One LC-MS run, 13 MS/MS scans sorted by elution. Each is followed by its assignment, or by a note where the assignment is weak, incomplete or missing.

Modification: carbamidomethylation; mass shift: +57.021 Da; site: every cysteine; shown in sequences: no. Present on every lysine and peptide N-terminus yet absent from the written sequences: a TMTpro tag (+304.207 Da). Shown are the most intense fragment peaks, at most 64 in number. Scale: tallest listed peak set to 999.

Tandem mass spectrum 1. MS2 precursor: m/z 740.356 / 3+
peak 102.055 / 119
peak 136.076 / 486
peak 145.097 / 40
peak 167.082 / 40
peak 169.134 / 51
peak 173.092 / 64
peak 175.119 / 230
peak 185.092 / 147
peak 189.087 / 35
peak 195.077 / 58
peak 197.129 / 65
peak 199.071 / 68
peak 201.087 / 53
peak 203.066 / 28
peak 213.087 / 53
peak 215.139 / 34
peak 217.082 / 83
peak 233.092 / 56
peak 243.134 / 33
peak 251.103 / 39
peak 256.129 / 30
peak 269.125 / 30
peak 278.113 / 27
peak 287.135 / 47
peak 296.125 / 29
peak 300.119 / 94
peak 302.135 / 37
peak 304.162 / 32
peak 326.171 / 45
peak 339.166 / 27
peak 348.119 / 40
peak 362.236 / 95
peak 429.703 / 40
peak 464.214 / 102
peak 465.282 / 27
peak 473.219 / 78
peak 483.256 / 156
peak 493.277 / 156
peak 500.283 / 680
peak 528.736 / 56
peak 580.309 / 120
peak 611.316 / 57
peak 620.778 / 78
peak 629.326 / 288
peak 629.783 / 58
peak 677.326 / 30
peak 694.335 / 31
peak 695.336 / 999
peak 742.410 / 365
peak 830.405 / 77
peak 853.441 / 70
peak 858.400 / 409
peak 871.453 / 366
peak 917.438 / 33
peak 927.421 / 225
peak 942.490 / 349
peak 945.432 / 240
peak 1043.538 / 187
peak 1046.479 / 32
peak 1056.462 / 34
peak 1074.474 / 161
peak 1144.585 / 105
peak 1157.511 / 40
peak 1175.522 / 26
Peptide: GMSDYSETTAEIEPVER via the M+1 peak (99%)
Identified fragments: b4 (695.336), y4 (500.283), imm Y (136.076), b5 (858.400), y7 (871.453), y6 (742.410), y8 (942.490), y5 (629.326), b6 (945.432), y1 (175.119), b6-H2O (927.421), y9 (1043.538), b7 (1074.474), b2 (493.277), y4-NH3 (483.256), b3 (580.309), imm E (102.055), y10 (1144.585), b1 (362.236), int(SE) (217.082), a5 (830.405), y7-H2O (853.441), int(SE-H2O) (199.071), int(PV) (197.129), int(TA) (173.092), y5-H2O (611.316), int(YS-H2O) (233.092), int(AE) (201.087), int(PV-CO) (169.134), y2-NH3 (287.135), int(EPV) (326.171), b8-H2O (1157.511), int(TA-CO) (145.097), int(YS) (251.103), int(TAE) (302.135), int(SE-CO) (189.087), int(EI-CO) (215.139), b7-H2O (1056.462), a6 (917.438), int(EI) (243.134), a7 (1046.479), y2 (304.162), b4-H2O (677.326), int(SD) (203.066), a2 (465.282), b8 (1175.522)

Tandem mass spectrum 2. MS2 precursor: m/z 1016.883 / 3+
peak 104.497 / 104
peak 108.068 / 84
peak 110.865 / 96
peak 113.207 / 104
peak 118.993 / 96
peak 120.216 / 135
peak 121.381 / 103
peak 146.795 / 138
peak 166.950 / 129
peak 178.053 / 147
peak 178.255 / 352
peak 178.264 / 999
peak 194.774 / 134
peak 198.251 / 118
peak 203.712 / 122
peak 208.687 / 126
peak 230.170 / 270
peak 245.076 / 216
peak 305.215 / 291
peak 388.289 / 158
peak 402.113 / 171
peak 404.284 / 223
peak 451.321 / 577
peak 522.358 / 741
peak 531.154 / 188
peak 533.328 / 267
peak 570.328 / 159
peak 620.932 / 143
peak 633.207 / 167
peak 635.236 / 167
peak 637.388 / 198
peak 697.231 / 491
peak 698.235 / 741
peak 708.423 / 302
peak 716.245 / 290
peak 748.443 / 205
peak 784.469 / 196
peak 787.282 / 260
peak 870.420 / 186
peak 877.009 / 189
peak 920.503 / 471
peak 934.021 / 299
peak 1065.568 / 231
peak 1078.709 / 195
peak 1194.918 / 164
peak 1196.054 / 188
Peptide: VELKGTVCAANDFNPDADAK via the M+1 peak (95%)
Identified fragments: y2 (522.358), y1 (451.321), y6 (920.503), y4 (708.423), b12(2+) (934.021), intact tag (305.215), b2 (533.328), b1 (404.284), b8(2+) (748.443), y3 (637.388), b4 (1078.709)

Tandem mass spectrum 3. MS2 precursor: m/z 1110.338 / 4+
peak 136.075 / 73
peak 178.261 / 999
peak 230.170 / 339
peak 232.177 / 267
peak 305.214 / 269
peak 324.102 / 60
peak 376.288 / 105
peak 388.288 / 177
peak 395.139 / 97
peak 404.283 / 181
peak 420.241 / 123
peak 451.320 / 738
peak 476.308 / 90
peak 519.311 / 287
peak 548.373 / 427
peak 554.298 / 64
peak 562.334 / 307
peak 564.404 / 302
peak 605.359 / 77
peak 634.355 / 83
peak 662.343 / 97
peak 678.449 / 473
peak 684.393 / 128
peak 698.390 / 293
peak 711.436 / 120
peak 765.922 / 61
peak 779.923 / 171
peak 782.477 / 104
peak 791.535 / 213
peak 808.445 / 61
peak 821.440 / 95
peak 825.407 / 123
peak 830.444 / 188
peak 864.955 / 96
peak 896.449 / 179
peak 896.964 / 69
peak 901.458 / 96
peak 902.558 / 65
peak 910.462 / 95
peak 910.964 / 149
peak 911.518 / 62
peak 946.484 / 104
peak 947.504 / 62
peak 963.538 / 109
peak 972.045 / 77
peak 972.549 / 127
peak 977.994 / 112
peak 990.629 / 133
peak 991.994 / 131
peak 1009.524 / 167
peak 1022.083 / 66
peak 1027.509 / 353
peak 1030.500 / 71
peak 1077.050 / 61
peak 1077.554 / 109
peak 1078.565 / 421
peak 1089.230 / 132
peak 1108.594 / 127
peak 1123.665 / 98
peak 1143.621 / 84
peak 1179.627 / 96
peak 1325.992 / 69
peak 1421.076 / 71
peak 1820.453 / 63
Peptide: VDKGDSGQYTCYAVNEVGKDSCTAQLNIK via the M+1 peak (85%) / VDKGDSGQYTCYAVN[Deamidated]EVGKDSCTAQLNIK (15%)
Either deamidation, or the instrument picked a heavier isotope.
Identified fragments under the best match: y1 (451.320), y3 (678.449), b13(2+) (1027.509), b5(2+) (562.334), y2 (564.404), b8(2+) (698.390), b2 (519.311), intact tag (305.214), y4 (791.535), b10(2+) (830.444), b1 (404.283), b9(2+) (779.923), b11(2+)+i (910.964), y6 (990.629), b12(2+) (991.994), y12(2+)+i (972.549), b14(2+)+i (1077.554), y12-NH3(2+) (963.538), a1 (376.288), b5 (1123.665), int(CYA) (395.139), b11-H2O(2+) (901.458), b11(2+) (910.462), b10-H2O(2+) (821.440), b3(2+) (476.308), b7(2+) (634.355), int(DKG) (605.359), y12(2+) (972.045), imm Y (136.075), y5-NH3 (902.558), b14(2+) (1077.050), int(CY) (324.102)

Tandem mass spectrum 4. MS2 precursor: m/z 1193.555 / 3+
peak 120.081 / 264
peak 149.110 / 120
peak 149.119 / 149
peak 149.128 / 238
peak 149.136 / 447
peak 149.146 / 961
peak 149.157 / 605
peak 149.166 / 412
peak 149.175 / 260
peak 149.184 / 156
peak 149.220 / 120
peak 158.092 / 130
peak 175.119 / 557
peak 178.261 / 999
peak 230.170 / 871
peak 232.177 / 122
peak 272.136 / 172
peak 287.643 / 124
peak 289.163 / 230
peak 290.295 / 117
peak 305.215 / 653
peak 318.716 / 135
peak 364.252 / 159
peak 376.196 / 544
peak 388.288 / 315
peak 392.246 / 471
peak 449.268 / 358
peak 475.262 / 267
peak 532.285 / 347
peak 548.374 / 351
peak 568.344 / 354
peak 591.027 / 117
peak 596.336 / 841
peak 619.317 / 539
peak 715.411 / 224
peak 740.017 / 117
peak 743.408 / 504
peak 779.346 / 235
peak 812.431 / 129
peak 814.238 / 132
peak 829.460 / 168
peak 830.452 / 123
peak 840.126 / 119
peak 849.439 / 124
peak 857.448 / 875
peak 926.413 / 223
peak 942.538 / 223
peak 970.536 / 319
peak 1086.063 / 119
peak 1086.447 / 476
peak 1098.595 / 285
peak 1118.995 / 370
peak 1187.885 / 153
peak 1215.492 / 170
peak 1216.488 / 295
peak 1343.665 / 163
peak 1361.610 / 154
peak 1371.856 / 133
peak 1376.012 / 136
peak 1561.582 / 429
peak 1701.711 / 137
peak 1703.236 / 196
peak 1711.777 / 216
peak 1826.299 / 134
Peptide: SGFFNLQEDNQKGCEECFCSGVSNR via the M+1 peak (65%) / SGFFNLQEDN[Deamidated]QKGCEECFCSGVSNR (25%) / SGFFNLQEDNQ[Deamidated]KGCEECFCSGVSNR (5%)
Either deamidation, or the instrument picked a heavier isotope.
Identified fragments under the best match: b5 (857.448), b3 (596.336), intact tag (305.215), y1 (175.119), y3 (376.196), y6 (619.317), b4 (743.408), y9 (1086.447), b1 (392.246), y13 (1561.582), b2 (449.268), a3 (568.344), y5 (532.285), b6 (970.536), y10+i (1216.488), b7 (1098.595), y4 (475.262), imm F (120.081), y7 (779.346), y2 (289.163), a4 (715.411), y8 (926.413), a6 (942.538), y2-NH3 (272.136), y10 (1215.492), a1 (364.252), y1-NH3 (158.092)

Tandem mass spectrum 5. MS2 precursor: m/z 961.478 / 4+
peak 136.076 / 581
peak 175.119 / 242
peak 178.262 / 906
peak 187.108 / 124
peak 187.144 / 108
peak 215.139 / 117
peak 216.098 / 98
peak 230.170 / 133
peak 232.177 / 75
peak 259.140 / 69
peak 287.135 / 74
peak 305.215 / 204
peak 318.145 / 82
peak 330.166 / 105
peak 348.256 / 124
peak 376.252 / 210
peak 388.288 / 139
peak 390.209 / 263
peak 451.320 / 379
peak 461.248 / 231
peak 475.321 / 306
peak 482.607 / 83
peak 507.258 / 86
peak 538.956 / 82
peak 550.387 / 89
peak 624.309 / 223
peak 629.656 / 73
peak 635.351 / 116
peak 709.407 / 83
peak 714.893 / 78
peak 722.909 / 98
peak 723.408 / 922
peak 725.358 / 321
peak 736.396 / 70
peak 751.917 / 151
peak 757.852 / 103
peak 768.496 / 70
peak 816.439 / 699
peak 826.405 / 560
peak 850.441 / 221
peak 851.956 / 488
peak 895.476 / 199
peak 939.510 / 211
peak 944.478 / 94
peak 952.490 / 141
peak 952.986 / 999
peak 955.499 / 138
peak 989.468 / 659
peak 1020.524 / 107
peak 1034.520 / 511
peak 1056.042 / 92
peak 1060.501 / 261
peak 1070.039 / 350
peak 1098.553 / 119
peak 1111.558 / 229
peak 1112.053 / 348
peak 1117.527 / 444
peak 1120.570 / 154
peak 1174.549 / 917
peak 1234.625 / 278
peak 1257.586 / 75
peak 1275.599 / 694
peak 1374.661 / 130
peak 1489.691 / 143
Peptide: AVCTNYKGEASDYATLDVTGGAYTTYASQR via the M+1 peak (99%)
Identified fragments: b12(2+) (952.986), b7(2+) (723.408), y11 (1174.549), b9(2+) (816.439), y12 (1275.599), y8 (989.468), imm Y (136.076), y7 (826.405), b13(2+) (1034.520), b10(2+) (851.956), y10 (1117.527), b14(2+) (1070.039), b15-NH3(2+) (1112.053), y6 (725.358), b2 (475.321), b17(2+) (1234.625), y3 (390.209), y9 (1060.501), y1 (175.119), y4 (461.248), b15-H2O(2+) (1111.558), y5 (624.309), b5 (850.441), b1 (376.252), intact tag (305.215), b11(2+) (895.476), b15(2+) (1120.570), b8(2+) (751.917), y14 (1489.691), y13 (1374.661), a1 (348.256), int(TL) (215.139), b3 (635.351), int(TL-CO) (187.144), int(TLD) (330.166), int(TN) (216.098), b12-NH3(2+) (944.478), b7-NH3(2+) (714.893), y12-H2O (1257.586), int(ASQ) (287.135), b4 (736.396)

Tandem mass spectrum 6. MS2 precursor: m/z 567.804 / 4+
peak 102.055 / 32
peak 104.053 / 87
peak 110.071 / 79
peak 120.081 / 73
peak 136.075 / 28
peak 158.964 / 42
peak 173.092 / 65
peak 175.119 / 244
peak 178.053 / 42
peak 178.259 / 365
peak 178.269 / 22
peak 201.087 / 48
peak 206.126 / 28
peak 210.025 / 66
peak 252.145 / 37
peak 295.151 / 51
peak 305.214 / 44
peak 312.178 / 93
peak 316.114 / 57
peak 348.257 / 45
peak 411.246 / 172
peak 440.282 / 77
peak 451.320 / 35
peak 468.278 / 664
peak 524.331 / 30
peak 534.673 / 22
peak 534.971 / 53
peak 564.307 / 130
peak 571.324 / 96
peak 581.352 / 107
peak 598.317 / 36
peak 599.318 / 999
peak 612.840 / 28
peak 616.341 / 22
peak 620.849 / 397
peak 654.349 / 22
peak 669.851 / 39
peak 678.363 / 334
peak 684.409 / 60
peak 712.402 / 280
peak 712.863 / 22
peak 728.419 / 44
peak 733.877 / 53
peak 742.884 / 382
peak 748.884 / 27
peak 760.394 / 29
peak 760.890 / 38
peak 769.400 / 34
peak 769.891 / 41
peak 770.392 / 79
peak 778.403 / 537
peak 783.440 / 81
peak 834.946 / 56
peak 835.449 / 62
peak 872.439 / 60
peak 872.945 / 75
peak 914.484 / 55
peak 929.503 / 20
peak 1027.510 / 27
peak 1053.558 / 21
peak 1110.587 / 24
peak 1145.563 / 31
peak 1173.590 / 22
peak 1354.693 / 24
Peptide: YMIAEDLGRGEFGIVHR via the M+1 peak (99%)
Identified fragments: b2 (599.318), b1 (468.278), y14(2+) (778.403), y11(2+) (620.849), y13(2+) (742.884), y12(2+) (678.363), b3 (712.402), y1 (175.119), y3 (411.246), y10(2+) (564.307), y5 (581.352), a2 (571.324), y2 (312.178), imm M (104.053), b4 (783.440), imm H (110.071), b11(2+) (770.392), a1 (440.282), b13(2+)+i (872.945), imm F (120.081), int(AE-CO) (173.092), y15(2+)+i (835.449), b13(2+) (872.439), a3 (684.409), int(AED) (316.114), y15(2+) (834.946), y8 (914.484), y13-H2O(2+) (733.877), y2-NH3 (295.151), int(AE) (201.087), y6 (728.419), intact tag (305.214), y14-NH3(2+) (769.891), y12-NH3(2+) (669.851), y14-H2O(2+) (769.400), imm E (102.055), y4 (524.331), y3(2+) (206.126), imm Y (136.075), b6 (1027.510), y10-NH3 (1110.587), y9-NH3 (1053.558)

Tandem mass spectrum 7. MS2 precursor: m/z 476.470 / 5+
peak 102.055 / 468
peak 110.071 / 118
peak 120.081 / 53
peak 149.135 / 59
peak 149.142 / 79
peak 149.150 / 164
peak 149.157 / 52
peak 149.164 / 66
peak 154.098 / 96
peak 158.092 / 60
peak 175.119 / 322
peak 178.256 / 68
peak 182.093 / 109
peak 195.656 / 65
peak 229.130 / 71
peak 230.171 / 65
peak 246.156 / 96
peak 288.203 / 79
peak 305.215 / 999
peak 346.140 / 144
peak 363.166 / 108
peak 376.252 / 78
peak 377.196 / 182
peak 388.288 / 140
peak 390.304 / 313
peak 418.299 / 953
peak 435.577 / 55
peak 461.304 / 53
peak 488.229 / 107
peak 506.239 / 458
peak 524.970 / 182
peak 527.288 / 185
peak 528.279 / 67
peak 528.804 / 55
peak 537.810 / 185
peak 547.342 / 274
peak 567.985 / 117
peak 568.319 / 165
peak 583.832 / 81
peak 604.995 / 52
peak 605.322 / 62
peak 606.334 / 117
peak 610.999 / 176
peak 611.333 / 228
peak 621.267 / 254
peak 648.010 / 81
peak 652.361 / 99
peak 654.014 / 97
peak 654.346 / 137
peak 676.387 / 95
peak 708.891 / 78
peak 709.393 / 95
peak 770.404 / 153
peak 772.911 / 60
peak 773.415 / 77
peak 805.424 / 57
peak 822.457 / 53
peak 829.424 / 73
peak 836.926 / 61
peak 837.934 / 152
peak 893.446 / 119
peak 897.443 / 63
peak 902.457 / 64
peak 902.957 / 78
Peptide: LEEEIRHLKDEMAR via the M+1 peak (99%)
Identified fragments: intact tag (305.215), b1 (418.299), imm E (102.055), y4 (506.239), y1 (175.119), a1 (390.304), b2 (547.342), y5 (621.267), y12(3+)+i (611.333), y6(2+) (527.288), b6(2+) (537.810), y3 (377.196), y10(3+) (524.970), y12(3+) (610.999), y11(3+)+i (568.319), y13(3+)+i (654.346), imm H (110.071), y11(3+) (567.985), b7(2+) (606.334), y4-H2O (488.229), y8(2+) (652.361), y13(3+) (654.014), y2 (246.156), b3 (676.387), y7(2+) (583.832), y2-NH3 (229.130), int(EEIR) (528.279), y1-NH3 (158.092), b4 (805.424), b6-H2O(2+) (528.804)

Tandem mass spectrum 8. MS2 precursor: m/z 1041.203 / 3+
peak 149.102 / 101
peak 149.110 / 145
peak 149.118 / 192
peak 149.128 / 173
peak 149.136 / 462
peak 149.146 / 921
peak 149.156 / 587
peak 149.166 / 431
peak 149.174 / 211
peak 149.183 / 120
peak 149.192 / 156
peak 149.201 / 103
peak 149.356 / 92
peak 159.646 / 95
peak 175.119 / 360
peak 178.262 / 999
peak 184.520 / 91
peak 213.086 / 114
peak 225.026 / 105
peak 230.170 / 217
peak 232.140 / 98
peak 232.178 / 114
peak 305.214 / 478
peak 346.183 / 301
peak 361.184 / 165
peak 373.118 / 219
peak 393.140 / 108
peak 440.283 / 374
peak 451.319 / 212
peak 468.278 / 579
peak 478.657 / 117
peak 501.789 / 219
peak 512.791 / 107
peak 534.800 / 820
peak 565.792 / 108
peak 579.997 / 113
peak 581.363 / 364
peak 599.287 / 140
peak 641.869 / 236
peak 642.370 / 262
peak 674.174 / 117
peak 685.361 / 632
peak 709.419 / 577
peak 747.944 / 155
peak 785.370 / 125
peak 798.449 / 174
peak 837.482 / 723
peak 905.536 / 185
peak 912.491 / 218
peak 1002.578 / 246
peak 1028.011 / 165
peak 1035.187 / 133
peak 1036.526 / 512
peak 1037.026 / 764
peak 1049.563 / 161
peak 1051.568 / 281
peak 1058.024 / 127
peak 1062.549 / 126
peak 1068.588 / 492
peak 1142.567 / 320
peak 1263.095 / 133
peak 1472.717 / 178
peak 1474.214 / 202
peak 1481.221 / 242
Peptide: YLQQPDCLLVGTNMDNRLPLENGR via the M+1 peak (90%)
Identified fragments: y9(2+) (534.800), y18(2+)+i (1037.026), b4 (837.482), y6 (685.361), b1 (468.278), b3 (709.419), y18(2+) (1036.526), y9 (1068.588), intact tag (305.214), a1 (440.283), b2 (581.363), y1 (175.119), y20(2+) (1142.567), y3 (346.183), y9-NH3 (1051.568), int(PDC) (373.118), y7 (798.449), y18-NH3(2+) (1028.011), b6 (1049.563), int(PDCLL) (599.287), precursor-NH3(3+) (1035.187), y14-NH3(2+) (785.370), int(PD) (213.086), y2 (232.140)

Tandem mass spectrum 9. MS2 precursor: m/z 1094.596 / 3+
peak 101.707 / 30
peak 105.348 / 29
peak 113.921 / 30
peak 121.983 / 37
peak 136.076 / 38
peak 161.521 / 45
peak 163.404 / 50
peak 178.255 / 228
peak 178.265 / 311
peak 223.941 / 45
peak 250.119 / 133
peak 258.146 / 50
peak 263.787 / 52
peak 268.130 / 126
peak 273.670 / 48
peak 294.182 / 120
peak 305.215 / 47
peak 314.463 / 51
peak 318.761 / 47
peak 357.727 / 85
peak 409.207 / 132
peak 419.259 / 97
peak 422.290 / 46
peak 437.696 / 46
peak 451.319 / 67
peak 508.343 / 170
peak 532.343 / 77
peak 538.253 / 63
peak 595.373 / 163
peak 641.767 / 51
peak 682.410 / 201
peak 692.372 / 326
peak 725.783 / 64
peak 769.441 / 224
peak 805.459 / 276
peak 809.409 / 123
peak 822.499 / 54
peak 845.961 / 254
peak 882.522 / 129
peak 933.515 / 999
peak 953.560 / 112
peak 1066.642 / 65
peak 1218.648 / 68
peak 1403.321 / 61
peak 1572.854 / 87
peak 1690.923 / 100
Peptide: NICIQPSTLASTPPVDESLALSSSGK via the M+1 peak (99%)
Identified fragments: b5 (933.515), b3 (692.372), b4 (805.459), y14(2+) (845.961), y5 (769.441), y4 (682.410), y2 (508.343), y3 (595.373), int(PPVD) (409.207), y6 (882.522), int(PPV) (294.182), y7 (953.560), y14 (1690.923), b1 (419.259), b12-H2O (1572.854), b2 (532.343), b8 (1218.648), y1 (451.319), y8 (1066.642), int(PPVDE) (538.253), intact tag (305.215)

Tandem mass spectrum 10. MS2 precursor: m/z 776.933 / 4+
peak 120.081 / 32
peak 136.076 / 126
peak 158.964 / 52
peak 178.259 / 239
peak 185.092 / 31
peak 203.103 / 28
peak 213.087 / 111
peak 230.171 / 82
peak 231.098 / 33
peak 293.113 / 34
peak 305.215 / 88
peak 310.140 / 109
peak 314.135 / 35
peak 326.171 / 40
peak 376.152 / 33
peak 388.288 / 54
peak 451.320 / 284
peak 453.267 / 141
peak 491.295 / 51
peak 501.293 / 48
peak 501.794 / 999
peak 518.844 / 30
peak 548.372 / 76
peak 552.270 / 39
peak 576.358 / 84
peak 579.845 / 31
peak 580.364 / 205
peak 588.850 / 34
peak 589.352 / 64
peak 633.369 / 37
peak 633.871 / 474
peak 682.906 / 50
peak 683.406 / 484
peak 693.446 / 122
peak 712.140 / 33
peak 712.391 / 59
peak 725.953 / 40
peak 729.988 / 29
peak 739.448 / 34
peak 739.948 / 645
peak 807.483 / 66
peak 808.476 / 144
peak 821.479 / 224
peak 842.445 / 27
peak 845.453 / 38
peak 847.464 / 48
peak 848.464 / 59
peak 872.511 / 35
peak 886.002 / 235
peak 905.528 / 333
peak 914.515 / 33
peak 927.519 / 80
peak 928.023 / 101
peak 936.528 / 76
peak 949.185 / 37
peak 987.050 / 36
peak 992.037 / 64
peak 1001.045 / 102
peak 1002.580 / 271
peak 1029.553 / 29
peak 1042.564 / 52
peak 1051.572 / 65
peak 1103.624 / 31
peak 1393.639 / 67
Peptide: WLKDDVLYETETPPDLEK via the M+1 peak (99%)
Identified fragments: y6(2+) (501.794), b7(2+) (739.948), b6(2+) (683.406), b5(2+) (633.871), y5 (905.528), y1 (451.320), y6 (1002.580), b9(2+) (886.002), b8(2+) (821.479), y2 (580.364), y4 (808.476), y5(2+) (453.267), imm Y (136.076), y3 (693.446), int(PD) (213.087), int(PPD) (310.140), b11(2+) (1001.045), b10-H2O(2+)+i (928.023), intact tag (305.215), b4(2+) (576.358), b10-H2O(2+) (927.519), b10(2+) (936.528), b12(2+) (1051.572), b11-H2O(2+) (992.037), b12-H2O(2+) (1042.564), b1 (491.295), int(PDL) (326.171), int(PPDLE) (552.270), int(YE) (293.113), int(ET) (231.098), int(PD-CO) (185.092), y7 (1103.624), b3(2+) (518.844), int(ET-CO) (203.103)

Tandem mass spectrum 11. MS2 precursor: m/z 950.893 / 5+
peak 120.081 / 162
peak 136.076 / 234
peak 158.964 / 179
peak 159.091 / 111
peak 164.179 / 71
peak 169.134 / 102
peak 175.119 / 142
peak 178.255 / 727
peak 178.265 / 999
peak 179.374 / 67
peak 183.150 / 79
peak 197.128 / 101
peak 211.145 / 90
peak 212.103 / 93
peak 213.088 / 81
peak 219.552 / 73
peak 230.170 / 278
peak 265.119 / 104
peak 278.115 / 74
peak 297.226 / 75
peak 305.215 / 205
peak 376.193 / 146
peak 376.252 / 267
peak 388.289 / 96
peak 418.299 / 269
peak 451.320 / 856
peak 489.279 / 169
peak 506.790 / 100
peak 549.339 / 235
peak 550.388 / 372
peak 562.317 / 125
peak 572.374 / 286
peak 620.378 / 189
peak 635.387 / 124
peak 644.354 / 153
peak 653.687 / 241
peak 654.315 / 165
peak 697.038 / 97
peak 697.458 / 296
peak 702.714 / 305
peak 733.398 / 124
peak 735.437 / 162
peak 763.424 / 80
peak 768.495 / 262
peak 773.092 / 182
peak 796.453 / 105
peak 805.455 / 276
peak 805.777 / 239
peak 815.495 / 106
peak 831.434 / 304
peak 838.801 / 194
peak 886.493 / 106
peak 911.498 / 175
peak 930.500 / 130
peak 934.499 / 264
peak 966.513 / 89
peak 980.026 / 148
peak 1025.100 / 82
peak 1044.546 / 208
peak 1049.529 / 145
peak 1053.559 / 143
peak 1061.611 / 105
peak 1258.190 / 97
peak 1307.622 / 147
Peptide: AADEVAEGKLNDHFPLVVWQTGSGTQTNMNVNEVISNR via the M+1 peak (85%)
Identified fragments: b14(3+) (702.714), y7 (831.434), b1 (376.252), b13(3+) (653.687), b17(3+) (805.777), y9 (1044.546), intact tag (305.215), b18(3+) (838.801), b12(2+) (911.498), y4 (489.279), imm F (120.081), b13(2+) (980.026), y3 (376.193), b14(2+) (1053.559), y1 (175.119), y8 (930.500), b3 (562.317), imm W (159.091)

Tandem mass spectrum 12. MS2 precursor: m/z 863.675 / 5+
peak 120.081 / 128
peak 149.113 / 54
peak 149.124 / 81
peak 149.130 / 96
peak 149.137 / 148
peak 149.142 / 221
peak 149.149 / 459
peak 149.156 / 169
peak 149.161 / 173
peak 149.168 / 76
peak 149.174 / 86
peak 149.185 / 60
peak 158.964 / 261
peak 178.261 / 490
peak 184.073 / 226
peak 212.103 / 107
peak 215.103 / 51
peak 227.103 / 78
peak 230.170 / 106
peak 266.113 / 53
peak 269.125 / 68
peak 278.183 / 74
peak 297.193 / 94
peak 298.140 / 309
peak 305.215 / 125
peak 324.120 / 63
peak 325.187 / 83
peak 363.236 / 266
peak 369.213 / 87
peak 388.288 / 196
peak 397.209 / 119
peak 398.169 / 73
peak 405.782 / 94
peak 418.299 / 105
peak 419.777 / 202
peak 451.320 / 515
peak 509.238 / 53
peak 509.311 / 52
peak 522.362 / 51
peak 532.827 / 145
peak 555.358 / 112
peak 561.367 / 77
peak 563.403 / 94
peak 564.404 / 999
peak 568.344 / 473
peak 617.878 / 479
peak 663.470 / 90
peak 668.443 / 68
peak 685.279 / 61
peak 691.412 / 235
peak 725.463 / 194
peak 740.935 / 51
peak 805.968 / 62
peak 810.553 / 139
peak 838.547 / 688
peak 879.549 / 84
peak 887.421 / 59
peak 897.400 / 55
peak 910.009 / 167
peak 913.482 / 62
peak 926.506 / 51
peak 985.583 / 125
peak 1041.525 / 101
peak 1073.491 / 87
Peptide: LHLGIPEAVFVEDVDSFMKQPGNETADTVLK via the M+2 peak (75%) / LHLGIPEAVFVEDVDSFMKQPGN[Deamidated]ETADTVLK via the M+1 peak (10%)
Either deamidation, or the instrument picked a heavier isotope.
Identified fragments under the best match: y2 (564.404), b5 (838.547), y1 (451.320), b9(2+) (617.878), b8(2+) (568.344), int(PEA) (298.140), b4(2+) (363.236), b10(2+) (691.412), b5(2+) (419.777), b4 (725.463), b7(2+) (532.827), a5 (810.553), imm F (120.081), intact tag (305.215), int(GIPE) (397.209), b2 (555.358), b1 (418.299), y3 (663.470), y5 (879.549), int(PE) (227.103), int(KQ) (561.367), b2(2+) (278.183), int(PGNE) (398.169), int(PGN) (269.125), b3 (668.443), int(DV) (215.103)

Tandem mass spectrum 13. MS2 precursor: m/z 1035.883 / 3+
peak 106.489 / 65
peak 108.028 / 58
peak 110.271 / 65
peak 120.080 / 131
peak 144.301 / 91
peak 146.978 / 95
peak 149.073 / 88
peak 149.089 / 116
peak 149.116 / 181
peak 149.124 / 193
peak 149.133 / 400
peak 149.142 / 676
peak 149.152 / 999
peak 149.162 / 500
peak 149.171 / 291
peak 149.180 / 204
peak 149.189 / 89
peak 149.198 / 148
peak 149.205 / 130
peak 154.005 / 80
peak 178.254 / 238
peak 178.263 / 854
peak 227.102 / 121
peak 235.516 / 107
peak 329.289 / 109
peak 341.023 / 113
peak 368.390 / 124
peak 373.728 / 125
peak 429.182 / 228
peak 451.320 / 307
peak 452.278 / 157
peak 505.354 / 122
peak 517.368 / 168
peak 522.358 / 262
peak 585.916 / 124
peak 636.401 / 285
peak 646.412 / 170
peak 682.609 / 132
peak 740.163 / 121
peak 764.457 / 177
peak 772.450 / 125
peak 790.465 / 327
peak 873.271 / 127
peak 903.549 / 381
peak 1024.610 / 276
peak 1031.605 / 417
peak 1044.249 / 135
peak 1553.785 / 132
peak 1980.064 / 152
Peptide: LVESGIQFMDEPEMAVFLQNAK via the M+1 peak (99%)
Identified fragments: b7 (1031.605), b6 (903.549), b5 (790.465), y1 (451.320), y3 (636.401), y6 (1024.610), y2 (522.358), int(PEMA) (429.182), y4 (764.457), b3 (646.412), b2 (517.368), b11 (1553.785), imm F (120.080), b5-H2O (772.450)

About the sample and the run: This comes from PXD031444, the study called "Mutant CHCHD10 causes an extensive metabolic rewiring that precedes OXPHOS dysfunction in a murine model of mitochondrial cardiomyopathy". The material is from Mus musculus. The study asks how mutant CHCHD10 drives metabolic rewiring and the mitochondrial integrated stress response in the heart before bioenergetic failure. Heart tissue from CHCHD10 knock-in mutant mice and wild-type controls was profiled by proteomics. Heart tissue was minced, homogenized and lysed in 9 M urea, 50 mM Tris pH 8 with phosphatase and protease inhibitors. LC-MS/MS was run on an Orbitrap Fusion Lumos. Sample details: material: heart. For digestion, trypsin was used. Which instrument and fragmentation? Orbitrap Fusion Lumos and HCD.